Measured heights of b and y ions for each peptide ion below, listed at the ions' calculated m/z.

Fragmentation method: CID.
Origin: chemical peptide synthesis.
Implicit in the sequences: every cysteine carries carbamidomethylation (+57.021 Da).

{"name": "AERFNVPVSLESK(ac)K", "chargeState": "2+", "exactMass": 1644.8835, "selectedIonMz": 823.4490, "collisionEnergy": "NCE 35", "mz": [317.218, 357.188, 404.250, 416.742, 465.269, 500.764, 504.257, 514.803, 533.293, 618.299, 621.828, 646.377, 665.344, 717.368, 723.409, 733.409, 750.396, 787.930, 814.421, 913.489, 929.530, 1000.521, 1028.599, 1113.605, 1142.642, 1242.648, 1289.710, 1329.680, 1499.785], "intensity": [9, 6, 22, 2, 2, 2, 3, 8, 13, 12, 5, 12, 3, 64, 28, 38, 6, 3, 100, 33, 87, 11, 10, 26, 5, 41, 10, 14, 22], "assignment": ["y2", "b3", "y3", "y7(2+)", "y8(2+)", "b9(2+)", "b4", "y9(2+)", "y4", "b5", "b11(2+)", "y5", "b12(2+)", "b6", "y12(2+)", "y6", "b13(2+)", "y13(2+)", "b7", "b8", "y8", "b9", "y9", "b10", "y10", "b11", "y11", "b12", "b13"]}

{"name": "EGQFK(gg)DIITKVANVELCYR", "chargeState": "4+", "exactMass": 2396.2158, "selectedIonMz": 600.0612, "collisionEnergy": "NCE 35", "mz": [175.119, 187.071, 249.610, 306.152, 315.130, 338.182, 352.672, 370.673, 410.185, 417.889, 420.208, 425.563, 451.571, 458.586, 462.198, 466.727, 477.229, 482.265, 489.266, 498.213, 512.748, 520.279, 523.269, 526.961, 553.302, 562.282, 565.303, 573.793, 611.297, 626.329, 634.011, 637.841, 646.016, 676.853, 687.375, 695.038, 704.336, 722.893, 733.395, 737.725, 740.340, 741.709, 756.732, 779.915, 789.937, 819.363, 829.449, 839.408, 847.451, 893.970, 932.447, 950.512, 953.451, 1045.531], "intensity": [2, 1, 3, 15, 3, 14, 2, 5, 4, 2, 8, 2, 2, 7, 5, 19, 4, 2, 14, 55, 4, 8, 14, 6, 14, 5, 4, 16, 100, 6, 11, 3, 3, 29, 8, 7, 5, 11, 97, 5, 32, 12, 3, 25, 7, 5, 22, 4, 9, 21, 5, 3, 1, 1], "assignment": ["y1", "b2", "y3(2+)", "y4(2+)", "b3", "y2", "b5(2+)", "y5(2+)", "b6(2+)", "y10(3+)", "y6(2+)", "b10(3+)", "y11(3+)", "b11(3+)", "b4", "b7(2+)", "y7(2+)", "b12(3+)", "y12(3+)", "y3", "y8(2+)", "b13(3+)", "b8(2+)", "y13(3+)", "b14(3+)", "y9(2+)", "y14(3+)", "b9(2+)", "y4", "y10(2+)", "b16(3+)", "b10(2+)", "y15(3+)", "y11(2+)", "b11(2+)", "y16(3+)", "b5", "b12(2+)", "y12(2+)", "y17(3+)", "y5", "b18(3+)", "y18(3+)", "b13(2+)", "y13(2+)", "b6", "b14(2+)", "y6", "y14(2+)", "b15(2+)", "b7", "b16(2+)", "y7", "b8"]}

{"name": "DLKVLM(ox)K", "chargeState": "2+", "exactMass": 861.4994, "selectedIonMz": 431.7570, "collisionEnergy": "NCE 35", "mz": [147.113, 229.118, 294.148, 317.701, 357.213, 358.704, 374.243, 407.232, 456.282, 506.301, 569.366, 634.396, 716.401], "intensity": [2, 4, 4, 21, 2, 1, 100, 12, 6, 26, 3, 27, 6], "assignment": ["y1", "b2", "y2", "y5(2+)", "b3", "b6(2+)", "y6(2+)", "y3", "b4", "y4", "b5", "y5", "b6"]}

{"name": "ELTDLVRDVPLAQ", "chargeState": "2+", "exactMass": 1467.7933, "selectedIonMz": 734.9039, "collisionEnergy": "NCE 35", "mz": [218.114, 428.250, 527.319, 569.809, 572.293, 613.841, 626.351, 642.346, 661.869, 671.361, 798.447, 827.462, 897.515, 942.489, 1041.557, 1251.694, 1322.731], "intensity": [3, 71, 2, 1, 1, 1, 4, 2, 17, 4, 7, 2, 4, 2, 100, 10, 17], "assignment": ["y2", "y4", "y5", "b10(2+)", "b5", "y11(2+)", "b11(2+)", "y6", "b12(2+)", "b6", "y7", "b7", "y8", "b8", "b9", "b11", "b12"]}

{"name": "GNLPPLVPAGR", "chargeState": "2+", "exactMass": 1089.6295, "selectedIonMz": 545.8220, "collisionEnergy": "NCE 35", "mz": [172.072, 285.156, 382.208, 400.230, 403.748, 460.290, 499.299, 592.345, 691.414, 709.436, 806.488], "intensity": [2, 4, 2, 12, 100, 9, 3, 2, 12, 5, 16], "assignment": ["b2", "b3", "b4", "y4", "y8(2+)", "y9(2+)", "y5", "b6", "b7", "y7", "y8"]}

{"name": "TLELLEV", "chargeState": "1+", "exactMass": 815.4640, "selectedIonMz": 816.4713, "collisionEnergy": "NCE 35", "mz": [344.182, 457.266, 473.297, 570.350, 602.340, 699.392], "intensity": [4, 14, 7, 28, 10, 100], "assignment": ["b3", "b4", "y4", "b5", "y5", "b6"]}

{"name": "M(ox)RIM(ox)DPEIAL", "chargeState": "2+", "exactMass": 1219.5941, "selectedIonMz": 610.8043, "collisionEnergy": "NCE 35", "mz": [203.139, 316.223, 340.149, 453.196, 509.738, 537.287, 542.318, 545.257, 564.263, 657.345, 679.290, 905.386, 1018.470, 1089.507], "intensity": [5, 1, 1, 4, 49, 1, 5, 100, 3, 1, 7, 9, 19, 2], "assignment": ["y2", "y3", "b5(2+)", "b7(2+)", "b8(2+)", "y9(2+)", "y5", "b9(2+)", "b4", "y6", "b5", "b7", "b8", "b9"]}

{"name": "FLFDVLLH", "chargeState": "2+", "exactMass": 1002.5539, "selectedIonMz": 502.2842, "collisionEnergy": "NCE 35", "mz": [261.160, 269.161, 372.208, 382.245, 408.228, 428.750, 481.313, 523.255, 596.340, 622.324, 735.408, 743.409, 848.492, 856.493], "intensity": [27, 2, 3, 5, 4, 1, 5, 2, 11, 3, 2, 100, 1, 2], "assignment": ["b2", "y2", "y6(2+)", "y3", "b3", "y7(2+)", "y4", "b4", "y5", "b5", "b6", "y6", "b7", "y7"]}